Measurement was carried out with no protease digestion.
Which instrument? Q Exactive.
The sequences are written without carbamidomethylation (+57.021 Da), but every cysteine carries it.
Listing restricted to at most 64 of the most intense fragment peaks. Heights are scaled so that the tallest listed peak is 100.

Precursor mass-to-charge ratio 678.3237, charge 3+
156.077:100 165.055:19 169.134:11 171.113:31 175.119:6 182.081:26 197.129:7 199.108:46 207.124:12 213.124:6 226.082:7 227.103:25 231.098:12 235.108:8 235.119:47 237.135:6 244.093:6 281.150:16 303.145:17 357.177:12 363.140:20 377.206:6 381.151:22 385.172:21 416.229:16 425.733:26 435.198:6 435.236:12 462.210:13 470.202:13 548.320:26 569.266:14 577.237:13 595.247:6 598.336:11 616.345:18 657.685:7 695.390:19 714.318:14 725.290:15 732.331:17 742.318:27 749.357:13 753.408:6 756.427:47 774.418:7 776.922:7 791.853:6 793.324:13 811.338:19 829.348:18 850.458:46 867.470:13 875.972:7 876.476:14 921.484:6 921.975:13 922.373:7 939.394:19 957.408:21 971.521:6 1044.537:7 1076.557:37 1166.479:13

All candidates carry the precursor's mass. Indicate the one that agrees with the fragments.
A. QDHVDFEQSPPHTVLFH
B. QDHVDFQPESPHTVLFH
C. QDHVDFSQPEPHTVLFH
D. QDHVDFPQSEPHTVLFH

Candidate C, QDHVDFSQPEPHTVLFH.

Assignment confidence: 0.99
Fragment assignments: 156.08 y(1), 199.11 internal PE-CO, 207.12 internal PH-CO, 226.08 b(2)-H2O, 227.10 internal PE, 235.11 internal FS, 235.12 internal PH, 237.14 internal HV, 244.09 b(2), 303.15 y(2), 363.14 b(3)-H2O, 377.21 y(6)^2+, 381.15 b(3), 416.23 y(3), 425.73 y(7)^2+, 435.24 internal PHTV, 462.21 b(4)-H2O, 470.20 b(8)-H2O^2+, 548.32 internal PHTVL, 577.24 b(5)-H2O, 595.25 b(5), 598.34 y(5)-H2O, 616.35 y(5), 695.39 internal PHTVLF, 714.32 a(6), 725.29 b(6)-NH3, 742.32 b(6), 753.41 y(6), 811.34 b(7)-H2O, 829.35 b(7), 850.46 y(7), 939.39 b(8)-H2O, 957.41 b(8), 1076.56 y(9), 1166.48 b(10)-NH3